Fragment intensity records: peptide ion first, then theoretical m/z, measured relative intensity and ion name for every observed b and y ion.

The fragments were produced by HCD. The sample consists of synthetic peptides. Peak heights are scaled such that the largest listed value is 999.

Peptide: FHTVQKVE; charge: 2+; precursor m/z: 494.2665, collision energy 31
- m/z 148.060 y 120 label y1+
- m/z 247.129 y 160 label y2+
- m/z 285.135 y 999 label b2+
- m/z 375.224 y 180 label y3+
- m/z 386.182 y 170 label b3+
- m/z 420.740 y 300 label b7++
- m/z 485.251 y 240 label b4+
- m/z 503.282 y 110 label y4+
- m/z 602.351 y 60 label y5+
- m/z 613.309 y 170 label b5+
- m/z 703.398 y 250 label y6+
- m/z 741.404 y 100 label b6+

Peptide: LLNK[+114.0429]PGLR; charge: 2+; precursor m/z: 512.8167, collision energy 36
- m/z 175.119 y 110 label y1+
- m/z 227.175 y 120 label b2+
- m/z 288.203 y 20 label y2+
- m/z 341.218 y 30 label b3+
- m/z 342.711 y 40 label y5++
- m/z 345.224 y 50 label y3+
- m/z 399.733 y 30 label y6++
- m/z 442.277 y 999 label y4+
- m/z 456.275 y 30 label y7++
- m/z 583.356 y 20 label b4+
- m/z 684.415 y 260 label y5+
- m/z 798.458 y 889 label y6+
- m/z 911.542 y 190 label y7+

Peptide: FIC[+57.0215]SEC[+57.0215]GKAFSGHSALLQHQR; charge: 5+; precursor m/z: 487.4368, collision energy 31
- m/z 175.119 y 350 label y1+
- m/z 220.622 y 210 label y3++
- m/z 261.160 y 320 label b2+
- m/z 303.178 y 460 label y2+
- m/z 341.193 y 130 label y5++
- m/z 363.869 y 130 label y9+++
- m/z 397.735 y 130 label y6++
- m/z 411.886 y 90 label y11+++
- m/z 421.190 y 50 label b3+
- m/z 433.254 y 120 label y7++
- m/z 440.236 y 959 label y3+
- m/z 460.909 y 70 label y12+++
- m/z 476.770 y 360 label y8++
- m/z 484.588 y 110 label y13+++
- m/z 545.299 y 300 label y9++
- m/z 568.295 y 999 label y4+
- m/z 573.810 y 190 label y10++
- m/z 599.637 y 350 label y16+++
- m/z 617.326 y 490 label y11++
- m/z 642.651 y 210 label y17+++
- m/z 671.662 y 500 label y18+++
- m/z 681.379 y 759 label y5+
- m/z 690.860 y 370 label y12++
- m/z 725.006 y 250 label y19+++
- m/z 726.379 y 460 label y13++
- m/z 790.426 y 60 label y14++
- m/z 794.463 y 400 label y6+
- m/z 818.937 y 190 label y15++
- m/z 865.500 y 350 label y7+
- m/z 898.952 y 170 label y16++
- m/z 952.532 y 470 label y8+
- m/z 963.474 y 50 label y17++

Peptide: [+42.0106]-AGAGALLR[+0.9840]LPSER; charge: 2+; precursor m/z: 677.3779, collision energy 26
- m/z 171.076 y 150 label b2+
- m/z 175.119 y 40 label y1+
- m/z 242.114 y 150 label b3+
- m/z 299.135 y 579 label b4+
- m/z 370.172 y 999 label b5+
- m/z 483.256 y 739 label b6+
- m/z 488.246 y 929 label y4+
- m/z 492.795 y 30 label y8++
- m/z 596.340 y 320 label b7+
- m/z 601.330 y 579 label y5+
- m/z 758.416 y 490 label y6+
- m/z 866.509 y 50 label b9+
- m/z 871.500 y 559 label y7+
- m/z 984.584 y 320 label y8+
- m/z 1055.621 y 50 label y9+
- m/z 1112.642 y 160 label y10+

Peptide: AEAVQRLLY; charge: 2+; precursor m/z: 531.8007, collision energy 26
- m/z 182.081 y 340 label y1+
- m/z 201.087 y 599 label b2+
- m/z 272.124 y 360 label b3+
- m/z 295.165 y 150 label y2+
- m/z 328.180 y 140 label b6++
- m/z 371.193 y 60 label b4+
- m/z 384.722 y 210 label b7++
- m/z 396.242 y 30 label y6++
- m/z 408.249 y 10 label y3+
- m/z 431.761 y 40 label y7++
- m/z 441.264 y 100 label b8++
- m/z 496.282 y 20 label y8++
- m/z 499.251 y 20 label b5+
- m/z 564.350 y 140 label y4+
- m/z 655.352 y 130 label b6+
- m/z 692.409 y 649 label y5+
- m/z 768.436 y 430 label b7+
- m/z 791.477 y 400 label y6+
- m/z 862.515 y 999 label y7+
- m/z 881.520 y 460 label b8+
- m/z 991.557 y 30 label y8+

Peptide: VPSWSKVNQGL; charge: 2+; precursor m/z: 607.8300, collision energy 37
- m/z 132.102 y 353 label y1+
- m/z 159.095 y 757 label immonium W
- m/z 189.123 y 373 label y2+
- m/z 197.128 y 616 label b2+
- m/z 284.160 y 222 label b3+
- m/z 317.182 y 151 label y3+
- m/z 431.225 y 192 label y4+
- m/z 466.253 y 20 label y8++
- m/z 470.240 y 101 label b4+
- m/z 530.293 y 111 label y5+
- m/z 558.296 y 515 label y10++
- m/z 658.388 y 424 label y6+
- m/z 685.367 y 373 label b6+
- m/z 745.420 y 999 label y7+
- m/z 784.435 y 81 label b7+
- m/z 898.478 y 71 label b8+
- m/z 931.500 y 616 label y8+
- m/z 1018.532 y 888 label y9+
- m/z 1026.537 y 20 label b9+
- m/z 1115.584 y 131 label y10+

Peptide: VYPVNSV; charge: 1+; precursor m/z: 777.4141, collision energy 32
- m/z 205.118 y 50 label y2+
- m/z 263.139 y 250 label b2+
- m/z 319.161 y 280 label y3+
- m/z 360.192 y 180 label b3+
- m/z 418.230 y 40 label y4+
- m/z 459.260 y 30 label b4+
- m/z 515.282 y 999 label y5+
- m/z 573.303 y 10 label b5+
- m/z 678.346 y 100 label y6+